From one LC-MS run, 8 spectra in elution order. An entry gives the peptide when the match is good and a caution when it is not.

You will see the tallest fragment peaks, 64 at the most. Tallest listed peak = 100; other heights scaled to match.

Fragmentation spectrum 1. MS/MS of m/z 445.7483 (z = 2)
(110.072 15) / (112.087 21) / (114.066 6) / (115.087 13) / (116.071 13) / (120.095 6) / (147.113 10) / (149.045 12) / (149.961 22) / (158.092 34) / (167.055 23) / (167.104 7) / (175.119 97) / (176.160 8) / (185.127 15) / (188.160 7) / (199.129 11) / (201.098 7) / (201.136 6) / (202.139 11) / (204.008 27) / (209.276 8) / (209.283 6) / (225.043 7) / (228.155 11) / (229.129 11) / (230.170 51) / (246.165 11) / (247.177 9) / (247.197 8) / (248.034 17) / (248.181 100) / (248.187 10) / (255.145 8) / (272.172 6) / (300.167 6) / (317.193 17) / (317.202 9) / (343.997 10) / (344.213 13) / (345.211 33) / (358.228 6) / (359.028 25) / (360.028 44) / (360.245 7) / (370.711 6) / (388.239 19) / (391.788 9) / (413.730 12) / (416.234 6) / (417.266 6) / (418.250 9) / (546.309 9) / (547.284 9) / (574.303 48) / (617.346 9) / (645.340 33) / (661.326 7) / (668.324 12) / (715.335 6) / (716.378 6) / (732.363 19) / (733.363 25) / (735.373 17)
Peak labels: y1+ at 175.12 | y3+ at 317.19 | b2+ at 416.23 | b4+ at 574.30 | b5+ at 645.34 | b6+ at 716.38 | y1-NH3+ at 158.09 | y2-NH3+ at 229.13 | y3-NH3+ at 300.17 | a1+ at 317.20 | a2+ at 388.24 | a4+ at 546.31 | a5+ at 617.35 | immonium R-NH3 at 112.09 | whole tag at 230.17
Call: [TMT6plex]-DAASAAR
Confidence: likely, 65%
Competing matches: none

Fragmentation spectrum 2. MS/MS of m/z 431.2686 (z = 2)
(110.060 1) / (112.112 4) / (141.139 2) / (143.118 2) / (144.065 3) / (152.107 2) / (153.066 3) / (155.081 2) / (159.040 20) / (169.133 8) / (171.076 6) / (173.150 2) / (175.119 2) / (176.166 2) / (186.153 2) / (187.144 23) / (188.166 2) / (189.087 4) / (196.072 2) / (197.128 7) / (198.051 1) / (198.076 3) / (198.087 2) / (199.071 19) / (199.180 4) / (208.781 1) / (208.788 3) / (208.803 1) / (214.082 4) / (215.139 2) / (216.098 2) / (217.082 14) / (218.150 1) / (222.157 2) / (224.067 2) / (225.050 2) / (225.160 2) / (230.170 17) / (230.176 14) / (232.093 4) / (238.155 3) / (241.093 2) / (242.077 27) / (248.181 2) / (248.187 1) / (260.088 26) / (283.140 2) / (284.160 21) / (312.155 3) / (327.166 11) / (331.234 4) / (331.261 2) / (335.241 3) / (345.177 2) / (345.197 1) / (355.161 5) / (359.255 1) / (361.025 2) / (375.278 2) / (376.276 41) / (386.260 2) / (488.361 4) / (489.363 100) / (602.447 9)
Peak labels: -
Call: unassigned

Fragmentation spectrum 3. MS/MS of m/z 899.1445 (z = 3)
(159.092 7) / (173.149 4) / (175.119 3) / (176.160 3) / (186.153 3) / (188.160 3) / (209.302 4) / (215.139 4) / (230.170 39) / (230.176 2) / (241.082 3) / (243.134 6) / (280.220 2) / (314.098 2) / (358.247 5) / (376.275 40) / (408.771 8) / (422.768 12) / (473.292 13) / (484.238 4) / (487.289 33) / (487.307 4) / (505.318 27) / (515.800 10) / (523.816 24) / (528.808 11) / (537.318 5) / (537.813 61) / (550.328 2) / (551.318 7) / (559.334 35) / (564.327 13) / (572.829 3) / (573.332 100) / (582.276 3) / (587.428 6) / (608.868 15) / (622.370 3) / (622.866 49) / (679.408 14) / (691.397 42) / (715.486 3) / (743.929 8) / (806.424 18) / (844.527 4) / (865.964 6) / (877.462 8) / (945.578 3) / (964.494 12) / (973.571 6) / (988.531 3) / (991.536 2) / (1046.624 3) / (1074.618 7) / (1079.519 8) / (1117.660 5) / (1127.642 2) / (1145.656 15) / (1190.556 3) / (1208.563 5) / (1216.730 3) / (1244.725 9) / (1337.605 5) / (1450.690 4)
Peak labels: -
Call: none found

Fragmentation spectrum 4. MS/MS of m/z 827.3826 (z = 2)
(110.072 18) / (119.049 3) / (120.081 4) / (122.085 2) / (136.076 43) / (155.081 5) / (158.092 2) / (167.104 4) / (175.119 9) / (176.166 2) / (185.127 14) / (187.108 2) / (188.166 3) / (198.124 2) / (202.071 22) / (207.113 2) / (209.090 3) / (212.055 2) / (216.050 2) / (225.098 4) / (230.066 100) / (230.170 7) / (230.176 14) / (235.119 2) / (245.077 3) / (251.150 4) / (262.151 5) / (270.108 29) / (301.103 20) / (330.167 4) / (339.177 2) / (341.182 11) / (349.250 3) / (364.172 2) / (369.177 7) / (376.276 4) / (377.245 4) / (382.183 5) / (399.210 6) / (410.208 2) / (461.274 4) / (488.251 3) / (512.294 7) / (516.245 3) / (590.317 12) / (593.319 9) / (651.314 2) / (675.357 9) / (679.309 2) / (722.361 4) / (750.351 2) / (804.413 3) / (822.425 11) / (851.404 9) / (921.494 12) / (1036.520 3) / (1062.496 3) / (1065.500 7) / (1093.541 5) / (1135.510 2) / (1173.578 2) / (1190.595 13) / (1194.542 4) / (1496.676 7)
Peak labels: -
Call: none found

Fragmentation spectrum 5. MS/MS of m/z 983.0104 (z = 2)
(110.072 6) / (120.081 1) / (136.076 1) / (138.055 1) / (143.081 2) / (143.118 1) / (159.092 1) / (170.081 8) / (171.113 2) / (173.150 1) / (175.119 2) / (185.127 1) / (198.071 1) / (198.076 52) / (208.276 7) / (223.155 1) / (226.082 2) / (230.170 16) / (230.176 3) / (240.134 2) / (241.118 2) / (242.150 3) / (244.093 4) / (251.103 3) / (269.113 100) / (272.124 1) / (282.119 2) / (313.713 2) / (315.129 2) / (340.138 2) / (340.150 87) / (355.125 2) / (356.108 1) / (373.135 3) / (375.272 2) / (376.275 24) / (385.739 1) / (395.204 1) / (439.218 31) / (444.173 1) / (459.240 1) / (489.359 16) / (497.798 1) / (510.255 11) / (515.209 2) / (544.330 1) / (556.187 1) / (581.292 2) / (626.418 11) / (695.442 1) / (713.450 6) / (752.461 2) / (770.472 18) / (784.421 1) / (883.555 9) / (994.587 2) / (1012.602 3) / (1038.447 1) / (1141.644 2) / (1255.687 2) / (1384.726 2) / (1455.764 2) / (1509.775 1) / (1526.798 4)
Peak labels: -
Call: no peptide assigned

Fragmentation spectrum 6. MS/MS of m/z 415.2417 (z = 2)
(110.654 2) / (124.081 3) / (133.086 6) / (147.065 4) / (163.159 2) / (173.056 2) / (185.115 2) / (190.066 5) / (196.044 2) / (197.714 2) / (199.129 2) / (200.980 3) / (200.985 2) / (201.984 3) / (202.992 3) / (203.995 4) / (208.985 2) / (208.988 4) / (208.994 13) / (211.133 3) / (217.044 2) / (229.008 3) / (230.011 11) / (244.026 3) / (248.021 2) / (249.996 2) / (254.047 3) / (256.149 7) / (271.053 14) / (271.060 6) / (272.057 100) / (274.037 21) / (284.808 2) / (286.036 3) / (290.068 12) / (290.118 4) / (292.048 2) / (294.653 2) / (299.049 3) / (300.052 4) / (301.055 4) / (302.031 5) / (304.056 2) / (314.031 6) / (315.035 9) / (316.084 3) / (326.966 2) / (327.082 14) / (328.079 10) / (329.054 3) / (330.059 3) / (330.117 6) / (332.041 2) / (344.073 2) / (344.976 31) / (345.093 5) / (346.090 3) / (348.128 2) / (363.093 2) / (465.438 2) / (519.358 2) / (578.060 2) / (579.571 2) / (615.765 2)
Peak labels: -
Call: unassigned

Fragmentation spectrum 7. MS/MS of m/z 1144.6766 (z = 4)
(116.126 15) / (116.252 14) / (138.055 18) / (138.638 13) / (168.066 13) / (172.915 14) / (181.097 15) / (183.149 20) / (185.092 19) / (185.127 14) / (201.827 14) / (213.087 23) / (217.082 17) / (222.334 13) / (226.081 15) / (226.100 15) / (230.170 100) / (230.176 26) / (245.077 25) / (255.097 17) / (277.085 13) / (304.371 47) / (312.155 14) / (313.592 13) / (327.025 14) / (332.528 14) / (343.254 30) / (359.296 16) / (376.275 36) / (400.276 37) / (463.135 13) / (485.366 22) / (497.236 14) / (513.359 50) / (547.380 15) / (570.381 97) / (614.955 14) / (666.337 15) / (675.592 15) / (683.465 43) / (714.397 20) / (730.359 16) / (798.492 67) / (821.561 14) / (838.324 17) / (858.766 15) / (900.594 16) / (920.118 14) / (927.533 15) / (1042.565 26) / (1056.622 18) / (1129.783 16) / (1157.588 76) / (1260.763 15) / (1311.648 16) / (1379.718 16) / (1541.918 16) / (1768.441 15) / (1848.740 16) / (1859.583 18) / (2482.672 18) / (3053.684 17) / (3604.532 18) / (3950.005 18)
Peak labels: -
Call: not identified

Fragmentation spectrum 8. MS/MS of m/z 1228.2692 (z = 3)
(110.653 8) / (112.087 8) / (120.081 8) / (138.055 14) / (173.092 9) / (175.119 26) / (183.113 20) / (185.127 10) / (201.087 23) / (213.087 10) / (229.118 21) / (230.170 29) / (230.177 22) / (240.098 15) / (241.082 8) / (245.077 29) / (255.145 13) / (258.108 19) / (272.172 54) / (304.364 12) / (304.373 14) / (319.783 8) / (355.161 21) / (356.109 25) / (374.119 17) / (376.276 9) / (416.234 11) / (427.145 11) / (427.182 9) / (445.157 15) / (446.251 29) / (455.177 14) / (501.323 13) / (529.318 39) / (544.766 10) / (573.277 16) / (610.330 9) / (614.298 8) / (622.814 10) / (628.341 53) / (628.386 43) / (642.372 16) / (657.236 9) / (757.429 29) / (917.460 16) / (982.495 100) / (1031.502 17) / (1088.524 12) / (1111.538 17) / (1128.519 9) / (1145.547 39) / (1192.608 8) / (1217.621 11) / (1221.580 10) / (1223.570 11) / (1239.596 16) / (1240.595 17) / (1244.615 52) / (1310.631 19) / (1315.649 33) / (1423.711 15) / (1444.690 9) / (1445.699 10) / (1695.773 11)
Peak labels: -
Call: unidentified

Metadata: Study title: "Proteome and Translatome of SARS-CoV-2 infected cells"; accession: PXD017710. Sample from Homo sapiens. Digested with trypsin. Which instrument and fragmentation? Q Exactive HF and HCD.